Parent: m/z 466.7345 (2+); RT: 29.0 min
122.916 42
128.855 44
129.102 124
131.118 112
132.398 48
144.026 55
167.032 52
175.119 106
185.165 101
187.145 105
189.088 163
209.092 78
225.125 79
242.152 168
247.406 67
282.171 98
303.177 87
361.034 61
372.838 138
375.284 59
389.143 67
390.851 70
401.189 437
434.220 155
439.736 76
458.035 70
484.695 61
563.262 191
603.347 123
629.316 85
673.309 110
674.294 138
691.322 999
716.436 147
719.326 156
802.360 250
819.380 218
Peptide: IQQEMQR
Confidence in the match: 99%
Modifications: none; Theoretical neutral mass: 931.4546 Da; Precursor error: -0.1 ppm; Bonds covered: 6 of 6; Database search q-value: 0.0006; Neutral mass: 931.454 Da
Fragment matches: y5 at 691.322; y6-18(2+) at 401.189; y6-17 at 802.360; y6 at 819.380; y4 at 563.262; b2 at 242.152; y3 at 434.220; y5-17 at 674.294; y5-18 at 673.309; y1 at 175.119; y2 at 303.177; b2-17 at 225.125

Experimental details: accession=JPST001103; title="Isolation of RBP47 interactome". Derived from Arabidopsis thaliana. Experimental condition: material: leaf; extract: anti-GFP immunoprecipitate, on-bead tryptic digest. Proteolysis was carried out with trypsin. Spectra were acquired on LTQ Orbitrap.